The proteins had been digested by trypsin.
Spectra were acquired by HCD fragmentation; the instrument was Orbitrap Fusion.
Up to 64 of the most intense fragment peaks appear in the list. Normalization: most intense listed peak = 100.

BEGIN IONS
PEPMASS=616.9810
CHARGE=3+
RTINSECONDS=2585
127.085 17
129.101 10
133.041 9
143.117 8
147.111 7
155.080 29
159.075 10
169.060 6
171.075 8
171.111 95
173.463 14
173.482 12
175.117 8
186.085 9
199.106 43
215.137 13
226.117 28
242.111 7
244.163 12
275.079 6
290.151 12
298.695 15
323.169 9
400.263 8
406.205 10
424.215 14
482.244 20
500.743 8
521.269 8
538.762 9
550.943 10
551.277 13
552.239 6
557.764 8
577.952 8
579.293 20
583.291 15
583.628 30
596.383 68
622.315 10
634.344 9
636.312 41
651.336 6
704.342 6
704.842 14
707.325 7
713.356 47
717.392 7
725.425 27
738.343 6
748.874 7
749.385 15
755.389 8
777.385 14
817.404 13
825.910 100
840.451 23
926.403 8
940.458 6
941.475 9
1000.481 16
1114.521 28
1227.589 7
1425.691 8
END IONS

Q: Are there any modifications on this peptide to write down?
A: Yes, it bears carbamidomethylation on C10.

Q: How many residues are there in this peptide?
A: Residue count: 17.

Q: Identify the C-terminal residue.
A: K (lysine).

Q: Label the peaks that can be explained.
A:
| m/z | ion |
|---|---|
| 147.111 | y1 |
| 244.163 | y2 |
| 400.263 | y3 |
| 596.383 | y5 |
| 298.695 | y5^2+ |
| 725.425 | y6 |
| 840.451 | y7 |
| 1000.481 | y8 |
| 500.743 | y8^2+ |
| 1114.521 | y9 |
| 557.764 | y9^2+ |
| 1425.691 | y12 |
| 713.356 | y12^2+ |
| 748.874 | y13^2+ |
| 777.385 | y14^2+ |
| 825.910 | y15^2+ |
| 550.943 | y15^3+ |
| 583.291 | y16^3+ |
| 199.106 | b2 |
| 424.215 | b5 |
| 521.269 | b6 |
| 622.315 | b7 |
| 129.101 | y1-H2O |
| 704.842 | y12-NH3^2+ |
| 817.404 | y15-NH3^2+ |
| 406.205 | b5-H2O |
| 717.392 | b8-H2O |
| 171.111 | a2 |
| 127.085 | internal PG-CO |
| 155.080 | internal PG |
| 215.137 | internal TI |
| 226.117 | internal PGA |
| 275.079 | internal NC[+57.0215] |
| 323.169 | internal PPGA |
| 133.041 | immonium C(cam) |
| 551.277 | y15^3+ isotope |
| 583.628 | y16^3+ isotope |

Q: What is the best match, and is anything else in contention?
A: TPPGAPTINC[+57.0215]DEPVRPK [confident]